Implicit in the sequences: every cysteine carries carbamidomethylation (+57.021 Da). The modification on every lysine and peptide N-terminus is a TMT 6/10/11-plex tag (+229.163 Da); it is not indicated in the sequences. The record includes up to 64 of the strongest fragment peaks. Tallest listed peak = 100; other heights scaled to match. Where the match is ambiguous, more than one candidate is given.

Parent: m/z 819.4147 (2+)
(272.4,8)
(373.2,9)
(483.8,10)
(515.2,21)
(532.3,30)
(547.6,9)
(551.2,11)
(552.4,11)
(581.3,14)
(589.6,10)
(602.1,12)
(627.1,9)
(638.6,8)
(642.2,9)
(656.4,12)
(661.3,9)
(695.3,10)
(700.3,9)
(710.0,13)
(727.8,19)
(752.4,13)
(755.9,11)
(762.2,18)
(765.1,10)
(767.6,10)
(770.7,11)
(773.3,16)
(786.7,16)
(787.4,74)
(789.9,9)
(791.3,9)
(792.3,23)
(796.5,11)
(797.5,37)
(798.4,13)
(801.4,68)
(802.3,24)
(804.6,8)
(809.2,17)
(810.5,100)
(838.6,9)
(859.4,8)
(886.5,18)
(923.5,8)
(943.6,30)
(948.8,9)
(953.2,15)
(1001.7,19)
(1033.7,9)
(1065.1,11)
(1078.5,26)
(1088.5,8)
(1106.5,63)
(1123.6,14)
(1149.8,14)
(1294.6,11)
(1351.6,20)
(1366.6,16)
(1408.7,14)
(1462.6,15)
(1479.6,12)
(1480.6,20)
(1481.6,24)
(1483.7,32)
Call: GGGGGGSGGIGYPYPR 99%
Modifications: only the fixed ones
Molecular formula: C69[13C]4H109N20[15N]O22
Monoisotopic mass: 1636.8161 Da
Mass error: -0.7 ppm
Intensity explained: 35%
Cleavages seen: 8 of 15
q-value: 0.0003
Source protein: Heterogeneous nuclear ribonucleoprotein U (HNRNPU, Q00839)
Species: Homo sapiens
Residues whose order the peaks leave open: G6-G9, P13-Y14, P15-R16
Annotated peaks:
y(4)+: 532.3
y(5)+: 695.3
y(6)+: 752.4
y(11)+: 1123.6
y(14)+: 1294.6
y(15)+: 1351.6
b(5)+: 515.2
b(9)+: 773.3
b(10)+: 886.5
b(11)+: 943.6
b(12)+: 1106.5
b(14)+: 1366.6
b(12)-H2O+: 1088.5
a(3)+: 373.2
a(12)+: 1078.5
prec-H2O++: 810.5

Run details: Sample: Homo sapiens. Sample details: fraction: 18. Proteins were cut into peptides with trypsin. Setup: Orbitrap Fusion Lumos, CID. Fragment m/z values are accurate only to about 0.5.